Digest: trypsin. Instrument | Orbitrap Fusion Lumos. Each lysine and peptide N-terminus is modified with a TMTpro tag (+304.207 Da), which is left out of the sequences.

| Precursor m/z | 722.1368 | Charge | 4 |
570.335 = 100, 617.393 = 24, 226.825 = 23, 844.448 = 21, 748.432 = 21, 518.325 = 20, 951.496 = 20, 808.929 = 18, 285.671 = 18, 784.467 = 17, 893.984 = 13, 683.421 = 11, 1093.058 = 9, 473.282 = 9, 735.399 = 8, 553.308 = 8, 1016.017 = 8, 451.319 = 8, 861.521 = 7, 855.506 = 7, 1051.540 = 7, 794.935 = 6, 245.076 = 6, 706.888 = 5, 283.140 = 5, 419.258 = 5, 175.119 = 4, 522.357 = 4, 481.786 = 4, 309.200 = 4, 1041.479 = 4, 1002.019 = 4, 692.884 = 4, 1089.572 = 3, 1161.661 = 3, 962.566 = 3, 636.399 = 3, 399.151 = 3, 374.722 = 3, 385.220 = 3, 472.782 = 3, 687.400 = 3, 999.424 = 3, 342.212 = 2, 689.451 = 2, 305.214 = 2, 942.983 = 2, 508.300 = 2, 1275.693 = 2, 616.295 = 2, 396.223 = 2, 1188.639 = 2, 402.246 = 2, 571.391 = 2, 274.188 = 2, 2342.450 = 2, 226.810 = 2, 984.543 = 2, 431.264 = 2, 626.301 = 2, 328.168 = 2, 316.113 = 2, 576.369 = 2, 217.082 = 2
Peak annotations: 175.12 [y1], 217.08 [internal DE-CO], 245.08 [internal DE], 283.14 [internal PAN], 285.67 [y5^2], 305.21 [intact tag], 316.11 [internal DEA], 342.21 [y6^2], 385.22 [y3-NH3], 396.22 [internal LPAN], 402.25 [y3], 419.26 [b1], 473.28 [y4], 518.33 [b2], 553.31 [y5-NH3], 570.34 [y5], 617.39 [b3], 683.42 [y6], 706.89 [b10^2], 735.40 [b11^2], 748.43 [b4], 784.47 [y7], 808.93 [b12^2], 844.45 [b13^2], 855.51 [y8], 861.52 [b5], 893.98 [b14^2], 942.98 [b15-NH3^2], 951.50 [b15^2], 962.57 [b6], 984.54 [y9], 1016.02 [b16^2], 1051.54 [b17^2], 1093.06 [b18-H2O^2], 1161.66 [b8], 1275.69 [b9]
Best candidate: NVVMITAQNHGFAVDEATLPANLR (confidence 99%)
Error: -0.3 ppm
Backbone bonds with an ion: 21 of 23
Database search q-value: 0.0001
Measured neutral mass: 2884.518 Da